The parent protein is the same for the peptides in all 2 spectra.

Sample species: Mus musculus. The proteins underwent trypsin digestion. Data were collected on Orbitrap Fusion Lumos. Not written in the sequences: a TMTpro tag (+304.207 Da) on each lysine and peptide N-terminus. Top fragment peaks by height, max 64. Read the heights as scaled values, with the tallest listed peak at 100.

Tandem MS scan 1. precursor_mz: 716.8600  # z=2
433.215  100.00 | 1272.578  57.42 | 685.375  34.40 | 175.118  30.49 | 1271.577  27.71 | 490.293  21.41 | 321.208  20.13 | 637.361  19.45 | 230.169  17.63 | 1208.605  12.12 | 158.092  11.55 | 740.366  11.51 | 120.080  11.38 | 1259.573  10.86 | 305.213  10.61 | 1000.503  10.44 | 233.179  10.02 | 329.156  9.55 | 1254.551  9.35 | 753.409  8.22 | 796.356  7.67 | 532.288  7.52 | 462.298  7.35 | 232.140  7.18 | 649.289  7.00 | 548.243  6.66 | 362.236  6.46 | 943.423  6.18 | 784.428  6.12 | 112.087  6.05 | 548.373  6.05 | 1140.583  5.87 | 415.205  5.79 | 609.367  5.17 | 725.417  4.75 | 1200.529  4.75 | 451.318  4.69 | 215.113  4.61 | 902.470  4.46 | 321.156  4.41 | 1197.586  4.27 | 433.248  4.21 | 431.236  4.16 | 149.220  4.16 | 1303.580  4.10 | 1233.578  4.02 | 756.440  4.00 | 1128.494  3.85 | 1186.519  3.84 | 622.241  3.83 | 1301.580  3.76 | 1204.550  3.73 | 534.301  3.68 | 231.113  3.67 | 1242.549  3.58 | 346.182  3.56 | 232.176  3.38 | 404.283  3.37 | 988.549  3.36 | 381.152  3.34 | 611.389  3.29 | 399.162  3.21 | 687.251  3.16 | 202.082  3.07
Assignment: GQFFTDSNGR
Confidence: 99%
Annotated peaks:
y(1): 175.118
y(2): 232.140
y(3): 346.182
y(4): 433.215
y(5): 548.243
y(6): 649.289
y(7): 796.356
y(8): 943.423
b(1): 362.236
b(2): 490.293
b(3): 637.361
b(4): 784.428
b(6): 1000.503
y(1)-NH3: 158.092
y(2)-NH3: 215.113
y(3)-NH3: 329.156
y(4)-H2O: 415.205
a(2): 462.298
a(3): 609.367
int. SN: 202.082
imm(R-NH3): 112.087
imm(F): 120.080
cleaved tag: 305.213

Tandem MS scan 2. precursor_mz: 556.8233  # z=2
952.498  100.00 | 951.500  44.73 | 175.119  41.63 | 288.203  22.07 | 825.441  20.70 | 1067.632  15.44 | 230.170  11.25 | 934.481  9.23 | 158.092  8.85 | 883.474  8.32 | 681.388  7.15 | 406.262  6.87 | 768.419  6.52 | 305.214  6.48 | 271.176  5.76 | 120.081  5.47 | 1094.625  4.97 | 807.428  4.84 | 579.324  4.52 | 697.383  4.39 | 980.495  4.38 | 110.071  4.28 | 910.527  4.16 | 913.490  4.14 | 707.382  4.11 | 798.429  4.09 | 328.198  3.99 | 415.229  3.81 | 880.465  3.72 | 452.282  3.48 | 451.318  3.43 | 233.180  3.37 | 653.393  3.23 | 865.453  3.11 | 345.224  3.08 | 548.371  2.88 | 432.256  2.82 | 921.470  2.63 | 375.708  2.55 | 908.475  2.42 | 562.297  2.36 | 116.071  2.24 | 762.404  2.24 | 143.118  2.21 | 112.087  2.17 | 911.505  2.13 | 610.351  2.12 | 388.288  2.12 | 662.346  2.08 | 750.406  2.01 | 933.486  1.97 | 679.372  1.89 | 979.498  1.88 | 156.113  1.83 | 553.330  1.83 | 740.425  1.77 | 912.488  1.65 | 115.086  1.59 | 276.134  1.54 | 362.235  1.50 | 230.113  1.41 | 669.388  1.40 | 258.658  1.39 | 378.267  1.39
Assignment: TQFSGLR
Confidence: 99%
Annotated peaks:
y(1): 175.119
y(2): 288.203
y(3): 345.224
y(4): 432.256
y(5): 579.324
y(6): 707.382
b(1): 406.262
b(3): 681.388
b(4): 768.419
b(5): 825.441
y(1)-NH3: 158.092
y(2)-NH3: 271.176
y(3)-NH3: 328.198
y(4)-NH3: 415.229
y(5)-NH3: 562.297
b(4)-H2O: 750.406
b(5)-H2O: 807.428
a(1): 378.267
a(3): 653.393
a(4): 740.425
imm(R-NH3): 112.087
imm(F): 120.081
cleaved tag: 305.214

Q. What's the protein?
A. Lysosomal alpha-mannosidase (Man2b1, O09159).

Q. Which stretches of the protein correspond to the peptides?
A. GQFFTDSNGR (742-751), TQFSGLR (888-894).

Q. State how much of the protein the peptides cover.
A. The sequence coverage is 17 of 1013 residues, equal to 2%.